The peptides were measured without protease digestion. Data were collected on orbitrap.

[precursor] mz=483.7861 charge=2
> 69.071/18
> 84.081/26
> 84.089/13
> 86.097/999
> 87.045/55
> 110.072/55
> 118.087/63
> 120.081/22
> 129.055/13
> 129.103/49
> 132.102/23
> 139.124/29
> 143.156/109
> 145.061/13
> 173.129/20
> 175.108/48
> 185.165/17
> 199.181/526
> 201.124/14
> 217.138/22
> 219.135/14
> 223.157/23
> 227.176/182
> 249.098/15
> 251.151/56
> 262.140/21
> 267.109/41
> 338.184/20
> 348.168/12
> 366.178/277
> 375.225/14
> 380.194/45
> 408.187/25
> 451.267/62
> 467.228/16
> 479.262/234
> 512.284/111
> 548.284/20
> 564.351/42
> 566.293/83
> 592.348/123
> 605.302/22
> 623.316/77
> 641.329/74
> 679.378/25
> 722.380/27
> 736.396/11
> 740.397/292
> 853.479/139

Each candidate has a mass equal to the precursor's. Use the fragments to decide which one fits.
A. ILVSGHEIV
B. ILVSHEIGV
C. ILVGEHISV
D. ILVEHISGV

It is D, ILVEHISGV. The b and y ion matches total 6 for A, 7 for B, 5 for C and 10 for D.

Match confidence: 99%
Labelled peaks: 86.097 (Imm-L/I), 199.181 (a2), 740.397 (y7), 366.178 (internal-VEH), 479.262 (internal-LVEH), 227.176 (b2), 853.479 (y8), 592.348 (b5), 512.284 (y5), 623.316 (y6-H2O), 641.329 (y6), 118.087 (y1), 251.151 (internal-HI), 110.072 (Imm-H), 175.108 (y2), 380.194 (internal-EHI), 564.351 (a5), 267.109 (internal-EH), 722.380 (y7-H2O), 223.157 (internal-HI-CO), 262.140 (y3), 173.129 (internal-IS-CO), 338.184 (internal-HIS), 467.228 (internal-EHIS), 249.098 (internal-EH-H2O), 375.225 (y4), 201.124 (internal-IS), 145.061 (internal-SG), 348.168 (internal-VEH-H2O)